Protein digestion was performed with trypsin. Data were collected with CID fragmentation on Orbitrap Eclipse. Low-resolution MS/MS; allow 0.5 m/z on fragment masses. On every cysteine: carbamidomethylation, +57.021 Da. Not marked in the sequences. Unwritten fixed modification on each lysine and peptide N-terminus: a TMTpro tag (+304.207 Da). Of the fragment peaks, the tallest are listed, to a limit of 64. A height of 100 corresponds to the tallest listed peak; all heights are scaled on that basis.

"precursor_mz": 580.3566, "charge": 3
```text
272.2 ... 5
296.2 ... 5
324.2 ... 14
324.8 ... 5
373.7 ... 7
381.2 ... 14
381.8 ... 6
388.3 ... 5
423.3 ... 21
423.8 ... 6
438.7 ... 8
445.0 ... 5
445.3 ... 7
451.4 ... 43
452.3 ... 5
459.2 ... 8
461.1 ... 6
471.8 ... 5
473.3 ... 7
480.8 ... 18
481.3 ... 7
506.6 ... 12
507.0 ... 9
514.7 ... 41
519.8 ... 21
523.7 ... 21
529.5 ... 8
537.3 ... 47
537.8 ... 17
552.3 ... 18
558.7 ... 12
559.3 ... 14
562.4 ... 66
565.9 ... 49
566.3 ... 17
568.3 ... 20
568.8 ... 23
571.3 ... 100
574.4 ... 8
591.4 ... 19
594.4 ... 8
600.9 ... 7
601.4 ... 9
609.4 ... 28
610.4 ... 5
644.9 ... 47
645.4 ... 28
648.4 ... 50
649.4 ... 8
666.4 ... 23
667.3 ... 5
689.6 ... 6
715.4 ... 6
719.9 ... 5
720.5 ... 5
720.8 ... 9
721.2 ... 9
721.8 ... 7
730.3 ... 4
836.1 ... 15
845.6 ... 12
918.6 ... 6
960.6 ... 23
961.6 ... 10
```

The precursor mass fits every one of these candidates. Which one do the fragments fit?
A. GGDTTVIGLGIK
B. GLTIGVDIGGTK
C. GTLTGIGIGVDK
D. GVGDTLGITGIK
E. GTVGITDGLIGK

B - GLTIGVDIGGTK. The counts of b and y ions that match are 2 for A, 7 for B, 3 for C, 3 for D and 3 for E.

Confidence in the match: 99%
Fragment ions:
b6++ 423.3
y6-H2O++ 438.7
y1 451.4
y1 M+1 452.3
b7-H2O++ 471.8
b7++ 480.8
b8++ 537.3
y2 552.3
b9++ 565.9
y3-H2O 591.4
b10++ 594.4
y3 609.4
y3 M+1 610.4
b11++ 644.9
y4-H2O 648.4
y4 666.4
y4 M+1 667.3
b6 845.6
b7 960.6
b7 M+1 961.6